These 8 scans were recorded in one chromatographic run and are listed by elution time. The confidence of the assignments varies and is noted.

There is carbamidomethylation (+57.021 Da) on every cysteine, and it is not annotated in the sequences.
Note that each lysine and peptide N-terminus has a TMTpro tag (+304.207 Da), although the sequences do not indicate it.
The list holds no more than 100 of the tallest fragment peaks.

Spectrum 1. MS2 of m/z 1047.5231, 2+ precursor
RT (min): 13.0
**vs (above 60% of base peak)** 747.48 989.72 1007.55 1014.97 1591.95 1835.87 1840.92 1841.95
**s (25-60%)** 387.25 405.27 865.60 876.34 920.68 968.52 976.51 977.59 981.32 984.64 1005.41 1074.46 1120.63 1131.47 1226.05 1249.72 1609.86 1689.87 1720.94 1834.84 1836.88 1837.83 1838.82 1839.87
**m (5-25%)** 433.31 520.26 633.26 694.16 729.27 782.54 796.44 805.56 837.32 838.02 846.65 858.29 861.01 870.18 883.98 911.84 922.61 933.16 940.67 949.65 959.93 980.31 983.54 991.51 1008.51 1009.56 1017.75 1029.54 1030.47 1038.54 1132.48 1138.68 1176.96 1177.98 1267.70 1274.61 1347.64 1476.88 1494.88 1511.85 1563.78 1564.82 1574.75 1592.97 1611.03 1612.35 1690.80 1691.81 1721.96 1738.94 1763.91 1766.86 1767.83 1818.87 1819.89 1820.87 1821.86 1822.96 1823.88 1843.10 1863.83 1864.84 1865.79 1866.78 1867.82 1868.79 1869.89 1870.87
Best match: QKGS(ph)EENLDETR
Chance of being right: 55%
Also possible: QKGSEENLDET(ph)R 45%
Assigned peaks under the best match:
387.25	y3-H2O
405.27	y3 or a1
433.31	b1
520.26	y4
633.26	y5
747.48	y6
796.44	b9-H3PO4 2+
861.01	b10-H3PO4 2+
865.60	b2
876.34	y7
922.61	b3
991.51	b4-H3PO4
1005.41	y8
1038.54	p-H2O 2+
1074.46	y9-H3PO4
1120.63	b5-H3PO4
1131.47	y10-H3PO4
1132.48	y10-H3PO4 13C
1249.72	b6-H3PO4
1347.64	b6
1476.88	b8-H3PO4
1563.78	y11-H3PO4
1564.82	y11-H3PO4 13C
1574.75	b8
1591.95	b9-H3PO4
1592.97	b9-H3PO4 13C
1689.87	b9
1690.80	b9 13C
1720.94	b10-H3PO4
1721.96	b10-H3PO4 13C
1818.87	b10
1819.89	b10 13C
1821.86	b11-H3PO4
1822.96	b11-H3PO4 13C

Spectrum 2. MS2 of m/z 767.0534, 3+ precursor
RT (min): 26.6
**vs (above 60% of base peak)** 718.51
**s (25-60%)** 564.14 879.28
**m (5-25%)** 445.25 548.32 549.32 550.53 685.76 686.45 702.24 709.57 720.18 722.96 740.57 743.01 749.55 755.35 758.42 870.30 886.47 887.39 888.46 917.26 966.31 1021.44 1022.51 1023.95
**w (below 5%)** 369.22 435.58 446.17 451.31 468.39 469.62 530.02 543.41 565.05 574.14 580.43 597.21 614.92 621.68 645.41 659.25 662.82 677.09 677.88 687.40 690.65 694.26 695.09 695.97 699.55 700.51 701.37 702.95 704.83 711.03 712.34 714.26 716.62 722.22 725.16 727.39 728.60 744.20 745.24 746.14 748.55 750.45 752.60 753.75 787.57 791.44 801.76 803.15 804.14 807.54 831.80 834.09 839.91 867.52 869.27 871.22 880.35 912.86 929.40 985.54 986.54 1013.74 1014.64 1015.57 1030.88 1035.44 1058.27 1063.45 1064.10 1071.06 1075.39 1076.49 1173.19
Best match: AS(ph)PSSDEDKPEVPPR
Chance of being right: 95%
Also possible: none found
Assigned peaks:
369.22	y3
445.25	b2-H3PO4
446.17	b2-H3PO4 13C
468.39	y4
564.14	y7 2+
727.39	b4
867.52	b11-H3PO4 2+
879.28	y13 2+
917.26	b12-H3PO4 2+
929.40	b6

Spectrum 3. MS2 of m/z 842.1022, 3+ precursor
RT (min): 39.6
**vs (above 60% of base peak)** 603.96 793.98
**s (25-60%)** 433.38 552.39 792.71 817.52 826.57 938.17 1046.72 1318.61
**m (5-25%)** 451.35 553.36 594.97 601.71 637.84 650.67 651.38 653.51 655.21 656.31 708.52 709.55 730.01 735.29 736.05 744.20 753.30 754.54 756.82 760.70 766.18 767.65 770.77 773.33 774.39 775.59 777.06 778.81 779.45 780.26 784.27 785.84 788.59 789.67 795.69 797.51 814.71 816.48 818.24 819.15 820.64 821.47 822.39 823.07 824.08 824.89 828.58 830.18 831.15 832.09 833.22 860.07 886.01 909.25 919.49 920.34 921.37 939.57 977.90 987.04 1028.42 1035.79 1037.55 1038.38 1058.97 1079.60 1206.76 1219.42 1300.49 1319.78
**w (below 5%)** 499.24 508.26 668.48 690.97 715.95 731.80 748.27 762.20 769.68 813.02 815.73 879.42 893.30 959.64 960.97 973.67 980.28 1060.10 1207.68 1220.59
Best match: QPGS(ph)PSPPSVPESGQGVTK
Chance of being right: 90%
Also possible: QPGSPS(ph)PPSVPESGQGVTK 10%
Assigned peaks under the best match:
433.38	b1 or y1-H2O
451.35	y1
552.39	y2
553.36	y2 13C
603.96	y9 2+
651.38	y3
653.51	y10 2+
708.52	y4
709.55	y4 13C
773.33	b12 2+
793.98	y13 2+
828.58	y14-H2O 2+
860.07	b15-H3PO4 2+
886.01	y15 2+
987.04	b17 2+
1046.72	y18 2+
1206.76	y9
1207.68	y9 13C
1318.61	b10
1319.78	b10 13C

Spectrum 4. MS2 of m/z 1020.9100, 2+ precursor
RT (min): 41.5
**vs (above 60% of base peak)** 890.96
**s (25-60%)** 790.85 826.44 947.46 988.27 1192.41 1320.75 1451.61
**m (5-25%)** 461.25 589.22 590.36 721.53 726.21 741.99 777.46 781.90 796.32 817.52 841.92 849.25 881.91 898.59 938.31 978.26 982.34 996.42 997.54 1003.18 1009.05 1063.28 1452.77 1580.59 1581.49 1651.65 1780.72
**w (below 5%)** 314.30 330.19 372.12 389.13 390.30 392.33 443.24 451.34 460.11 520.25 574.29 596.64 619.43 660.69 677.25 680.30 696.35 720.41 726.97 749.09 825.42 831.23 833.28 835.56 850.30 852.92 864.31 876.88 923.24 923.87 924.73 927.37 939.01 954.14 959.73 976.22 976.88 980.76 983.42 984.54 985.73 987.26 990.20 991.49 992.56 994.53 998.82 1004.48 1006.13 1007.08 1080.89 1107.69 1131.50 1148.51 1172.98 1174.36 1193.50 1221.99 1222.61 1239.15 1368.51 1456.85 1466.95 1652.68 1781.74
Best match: SQCS(ph)DTEQMEAELE
Chance of being right: 75%
Also possible: SQCSDT(ph)EQMEAELE 25%
Assigned peaks under the best match:
372.12	y3-H2O
390.30	y3
392.33	b1
443.24	y4-H2O
461.25	y4
520.25	b2
680.30	b3
721.53	y6
849.25	y7
850.30	y7 13C
864.31	b5-H3PO4
1192.41	b7
1193.50	b7 13C
1222.61	b8-H3PO4
1451.61	b9
1452.77	b9 13C
1580.59	b10
1581.49	b10 13C
1651.65	b11
1652.68	b11 13C
1780.72	b12
1781.74	b12 13C

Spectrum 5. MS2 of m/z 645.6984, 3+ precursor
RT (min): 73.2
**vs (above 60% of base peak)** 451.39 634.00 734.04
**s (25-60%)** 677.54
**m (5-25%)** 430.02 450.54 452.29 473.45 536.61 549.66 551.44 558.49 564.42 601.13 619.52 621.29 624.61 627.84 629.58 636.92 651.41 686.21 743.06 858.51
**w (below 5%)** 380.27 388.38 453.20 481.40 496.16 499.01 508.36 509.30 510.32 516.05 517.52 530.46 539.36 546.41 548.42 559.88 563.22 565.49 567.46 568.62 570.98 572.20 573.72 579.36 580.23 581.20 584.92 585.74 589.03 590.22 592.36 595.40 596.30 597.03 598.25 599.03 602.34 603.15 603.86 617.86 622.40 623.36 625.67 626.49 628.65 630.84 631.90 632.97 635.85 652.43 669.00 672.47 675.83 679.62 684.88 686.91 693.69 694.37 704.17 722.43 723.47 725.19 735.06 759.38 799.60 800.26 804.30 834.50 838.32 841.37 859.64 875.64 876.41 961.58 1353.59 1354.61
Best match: NLNLVSS(ph)TASIK
Chance of being right: 50%
Also possible: NLNLVSST(ph)ASIK 35%; NLNLVS(ph)STASIK 10%
Assigned peaks under the best match:
451.39	y1
452.29	y1 13C
473.45	b6 2+
539.36	y7 2+
558.49	b8-H3PO4 2+
564.42	y2
565.49	y2 13C
589.03	y8 2+
634.00	b9-H2O 2+
651.41	y3
652.43	y3 13C
677.54	b10-H2O 2+
686.21	b10 2+
722.43	y4
723.47	y4 13C
734.04	b11-H2O 2+
743.06	b11 2+
759.38	b4
858.51	b5
859.64	b5 13C

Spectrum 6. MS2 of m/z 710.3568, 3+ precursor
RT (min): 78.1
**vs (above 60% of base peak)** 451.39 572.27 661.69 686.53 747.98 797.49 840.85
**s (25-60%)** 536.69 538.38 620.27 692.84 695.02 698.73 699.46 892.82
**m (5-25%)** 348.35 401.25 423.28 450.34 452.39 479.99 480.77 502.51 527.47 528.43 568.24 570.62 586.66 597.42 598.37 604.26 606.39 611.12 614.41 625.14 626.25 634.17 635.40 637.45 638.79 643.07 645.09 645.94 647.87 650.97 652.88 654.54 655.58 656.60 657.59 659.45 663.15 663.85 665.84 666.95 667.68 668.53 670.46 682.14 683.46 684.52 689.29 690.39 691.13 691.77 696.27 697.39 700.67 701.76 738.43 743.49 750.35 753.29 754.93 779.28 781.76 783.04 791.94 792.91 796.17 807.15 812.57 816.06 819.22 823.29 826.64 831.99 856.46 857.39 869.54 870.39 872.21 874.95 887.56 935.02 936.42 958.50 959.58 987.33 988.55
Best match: VTNEPILAFSQGS(ph)PER
Chance of being right: 90%
Also possible: none found
Assigned peaks:
401.25	y3
568.24	y4
572.27	b8 2+
625.14	y5
626.25	y5 13C
643.07	y11 2+
753.29	y6
781.76	b12 2+
958.50	b6
959.58	b6 13C
987.33	y8

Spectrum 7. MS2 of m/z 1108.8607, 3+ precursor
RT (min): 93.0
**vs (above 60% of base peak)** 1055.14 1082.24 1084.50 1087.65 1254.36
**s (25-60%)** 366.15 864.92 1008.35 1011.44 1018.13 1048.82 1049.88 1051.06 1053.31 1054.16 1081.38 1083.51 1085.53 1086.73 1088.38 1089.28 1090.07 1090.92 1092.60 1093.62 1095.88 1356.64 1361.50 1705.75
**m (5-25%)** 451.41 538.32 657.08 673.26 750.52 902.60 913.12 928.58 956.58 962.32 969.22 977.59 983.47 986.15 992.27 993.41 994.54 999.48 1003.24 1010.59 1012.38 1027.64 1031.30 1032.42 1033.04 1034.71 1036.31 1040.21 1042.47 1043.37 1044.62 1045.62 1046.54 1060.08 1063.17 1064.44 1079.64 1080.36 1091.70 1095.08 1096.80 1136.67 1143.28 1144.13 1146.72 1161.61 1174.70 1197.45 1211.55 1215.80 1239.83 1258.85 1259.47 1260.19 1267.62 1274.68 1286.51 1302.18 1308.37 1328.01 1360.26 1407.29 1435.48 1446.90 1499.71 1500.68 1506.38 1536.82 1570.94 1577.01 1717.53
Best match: RDSFIGTPYWM(ox)APEVVM(ox)CET(ph)SK
Chance of being right: 50%
Also possible: RDSFIGTPYWM(ox)APEVVM(ox)CETS(ph)K 30%; something else 20%
Assigned peaks under the best match:
451.41	y1
538.32	y2
750.52	y4-H3PO4
913.12	b13-H2O 2+
977.59	b14-H2O 2+
1008.35	y5
1036.31	b15 2+
1081.38	b7
1161.61	b8-NH3
1254.36	y7

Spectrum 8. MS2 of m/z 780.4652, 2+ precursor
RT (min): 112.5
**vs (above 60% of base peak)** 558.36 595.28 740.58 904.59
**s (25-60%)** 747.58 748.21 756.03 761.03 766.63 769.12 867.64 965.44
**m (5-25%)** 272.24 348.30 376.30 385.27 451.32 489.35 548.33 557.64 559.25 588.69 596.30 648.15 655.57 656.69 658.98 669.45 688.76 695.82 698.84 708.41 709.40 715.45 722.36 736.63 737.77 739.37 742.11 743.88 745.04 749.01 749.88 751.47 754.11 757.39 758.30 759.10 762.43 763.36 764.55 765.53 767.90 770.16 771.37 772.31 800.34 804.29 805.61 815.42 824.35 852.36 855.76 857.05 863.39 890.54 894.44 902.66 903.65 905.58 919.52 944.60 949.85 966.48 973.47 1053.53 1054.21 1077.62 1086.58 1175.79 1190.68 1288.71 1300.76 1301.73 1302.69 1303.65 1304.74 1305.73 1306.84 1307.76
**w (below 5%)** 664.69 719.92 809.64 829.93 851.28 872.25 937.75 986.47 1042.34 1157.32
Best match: ALS(ph)PVIPIIPR
Chance of being right: 99%
Also possible: none found
Assigned peaks:
272.24	y2
348.30	a1
376.30	b1
385.27	y3
489.35	b2
558.36	b3-H3PO4
559.25	b3-H3PO4 13C
595.28	y5
596.30	y5 13C
708.41	y6
709.40	y6 13C
771.37	p-H2O 2+
852.36	b5
867.64	b6-H3PO4
904.59	y8
905.58	y8 13C
965.44	b6
966.48	b6 13C
973.47	y9-H3PO4
1053.53	y9-H2O
1077.62	b8-H3PO4
1086.58	y10-H3PO4
1190.68	b9-H3PO4
1288.71	b9

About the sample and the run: Source species: Mus musculus. Sample conditions: strain: Collaborative Cross strains (mixed in multiplex); material: kidney; treatment: fasted 6 hours; extract: Fe-NTA phosphopeptide enrichment; multiplexed samples: male and female mice of 58 Collaborative Cross strains plus pooled reference. The proteins had been digested by trypsin. Tandem mass spectra were obtained by CID. MS2 resolution: low (0.5 m/z tolerance).